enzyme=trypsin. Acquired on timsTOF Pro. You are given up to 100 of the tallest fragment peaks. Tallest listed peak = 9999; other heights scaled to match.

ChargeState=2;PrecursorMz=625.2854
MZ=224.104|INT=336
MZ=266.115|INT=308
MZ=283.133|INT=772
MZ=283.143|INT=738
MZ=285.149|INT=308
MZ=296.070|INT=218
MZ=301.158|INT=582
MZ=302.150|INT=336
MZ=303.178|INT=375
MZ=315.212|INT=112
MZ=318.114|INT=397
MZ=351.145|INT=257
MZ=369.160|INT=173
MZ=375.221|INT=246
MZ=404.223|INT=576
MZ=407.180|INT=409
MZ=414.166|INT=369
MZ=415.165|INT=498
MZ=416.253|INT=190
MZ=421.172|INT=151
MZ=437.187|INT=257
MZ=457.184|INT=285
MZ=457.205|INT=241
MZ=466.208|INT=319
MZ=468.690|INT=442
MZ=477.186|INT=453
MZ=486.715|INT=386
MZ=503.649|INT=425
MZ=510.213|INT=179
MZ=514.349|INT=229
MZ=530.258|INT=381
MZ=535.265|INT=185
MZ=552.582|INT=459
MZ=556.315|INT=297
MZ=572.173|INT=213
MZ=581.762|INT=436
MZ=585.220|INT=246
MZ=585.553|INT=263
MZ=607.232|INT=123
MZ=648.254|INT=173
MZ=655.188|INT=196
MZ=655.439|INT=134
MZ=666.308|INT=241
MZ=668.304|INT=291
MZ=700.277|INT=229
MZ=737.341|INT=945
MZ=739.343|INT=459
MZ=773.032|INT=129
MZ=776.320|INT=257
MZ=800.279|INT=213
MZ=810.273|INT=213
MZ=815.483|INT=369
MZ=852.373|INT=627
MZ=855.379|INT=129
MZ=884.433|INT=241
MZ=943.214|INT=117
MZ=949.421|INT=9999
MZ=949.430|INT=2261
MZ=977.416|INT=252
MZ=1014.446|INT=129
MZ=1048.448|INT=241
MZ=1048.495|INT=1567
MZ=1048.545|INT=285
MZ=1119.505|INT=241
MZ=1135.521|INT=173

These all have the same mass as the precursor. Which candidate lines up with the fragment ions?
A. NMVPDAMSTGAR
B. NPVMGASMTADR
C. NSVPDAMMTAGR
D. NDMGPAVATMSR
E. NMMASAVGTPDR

C

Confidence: confident, 99%
Ion assignments: 303.178 -> y3, 404.223 -> y4, 535.265 -> y5, 666.308 -> y6, 737.341 -> y7, 852.373 -> y8, 949.421 -> y9, 1048.495 -> y10, 1135.521 -> y11, 466.208 -> y9-H2O++, 283.143 -> b3-H2O, 318.114 -> internal-DAM, 415.165 -> internal-PDAM